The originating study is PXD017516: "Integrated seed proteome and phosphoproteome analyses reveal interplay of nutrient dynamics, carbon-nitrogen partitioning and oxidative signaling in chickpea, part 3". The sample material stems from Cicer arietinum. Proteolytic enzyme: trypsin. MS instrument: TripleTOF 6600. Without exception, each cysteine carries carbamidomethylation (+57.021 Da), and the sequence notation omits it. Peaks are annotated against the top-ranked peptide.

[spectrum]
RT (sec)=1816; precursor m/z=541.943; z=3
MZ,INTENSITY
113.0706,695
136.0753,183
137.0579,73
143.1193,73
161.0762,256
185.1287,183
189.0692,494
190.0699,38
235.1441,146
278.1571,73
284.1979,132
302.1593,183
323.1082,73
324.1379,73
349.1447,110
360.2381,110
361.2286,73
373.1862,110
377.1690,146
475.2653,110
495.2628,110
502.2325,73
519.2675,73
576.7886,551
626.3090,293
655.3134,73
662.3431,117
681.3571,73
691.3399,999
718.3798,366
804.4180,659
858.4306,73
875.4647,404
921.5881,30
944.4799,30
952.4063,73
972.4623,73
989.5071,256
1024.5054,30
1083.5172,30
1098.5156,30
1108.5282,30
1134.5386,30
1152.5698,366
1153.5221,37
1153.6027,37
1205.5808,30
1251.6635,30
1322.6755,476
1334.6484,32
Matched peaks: 360.2381 (y3+), 475.2653 (y4+), 691.3399 (y6+), 804.4180 (y7+), 875.4647 (y8+), 989.5071 (y9+), 495.2628 (y9++), 1152.5698 (y10+), 576.7886 (y10++), 1322.6755 (y12+), 718.3798 (y13++), 189.0692 (b2+), 302.1593 (b3+), 373.1862 (b4+), 858.4306 (y8-NH3+), 972.4623 (y9-NH3+), 1134.5386 (y10-H2O+), 161.0762 (a2+), 185.1287 (LA internal), 284.1979 (LAV internal), 136.0753 (immonium Y)
Potential peptides:
1. GMLAVYNALSEDGKR (near certain)
Calculated mass: 1622.8086 Da; Explained intensity: 69%; Backbone bonds with an ion: 10 of 14; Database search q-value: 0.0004; Source protein: Ketol-acid reductoisomerase (LOC101511903, A0A1S2YIZ9); Species: Cicer arietinum; Measured neutral mass: 1622.807 Da; Order taken from the database: G1-M2, S10-E11, G13-R15